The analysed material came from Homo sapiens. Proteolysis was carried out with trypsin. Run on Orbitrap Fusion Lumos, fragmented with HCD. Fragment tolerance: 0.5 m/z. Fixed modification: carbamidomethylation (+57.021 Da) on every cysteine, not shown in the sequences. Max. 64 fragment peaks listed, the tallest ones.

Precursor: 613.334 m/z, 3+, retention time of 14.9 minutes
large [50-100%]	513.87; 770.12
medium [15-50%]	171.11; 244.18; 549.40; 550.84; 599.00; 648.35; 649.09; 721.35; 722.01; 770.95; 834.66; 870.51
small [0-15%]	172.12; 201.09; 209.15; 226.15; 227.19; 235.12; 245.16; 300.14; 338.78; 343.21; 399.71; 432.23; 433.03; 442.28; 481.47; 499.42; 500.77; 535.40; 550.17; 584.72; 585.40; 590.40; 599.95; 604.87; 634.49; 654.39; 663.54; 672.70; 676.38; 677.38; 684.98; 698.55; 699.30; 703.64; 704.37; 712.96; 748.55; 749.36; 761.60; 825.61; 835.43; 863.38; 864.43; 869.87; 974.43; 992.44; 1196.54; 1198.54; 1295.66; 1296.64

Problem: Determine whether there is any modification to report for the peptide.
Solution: No, nothing to report.

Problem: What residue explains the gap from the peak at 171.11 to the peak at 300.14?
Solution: Observed difference: 129.03. Matching residue: glutamate (E). Residue mass: 129.04.

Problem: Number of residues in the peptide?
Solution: 17 residues in total.

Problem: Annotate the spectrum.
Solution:
* 244.18 = y2 +PK
* 343.21 = y3 +V
* 442.28 = y4 +V
* 676.38 = y6 +PH
* 338.78 = y6^2+
* 721.35 = y13^2+
* 481.47 = y13^3+
* 770.12 = y14^2+ +P
* 513.87 = y14^3+
* 834.66 = y15^2+ +E
* 869.87 = y16^2+ +A
* 171.11 = b2 +VA
* 300.14 = b3 +E
* 699.30 = b13^2+
* 748.55 = b14^2+ +V
* 226.15 = y2-H2O
* 825.61 = y15-H2O^2+
* 677.38 = y6 isotope

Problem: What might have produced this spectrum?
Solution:
1. VAEPPQRPASEPHVVPK | 99%

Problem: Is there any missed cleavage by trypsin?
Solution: Zero missed sites.

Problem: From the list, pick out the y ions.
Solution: y2, y3, y4, y6, y13, y14, y15 and y16.

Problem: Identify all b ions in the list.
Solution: b2, b3, b13 and b14.

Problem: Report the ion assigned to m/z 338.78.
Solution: m/z: 338.78 | Ion: y6^2+ | Description: the last 6 residues (PHVVPK), charge 2+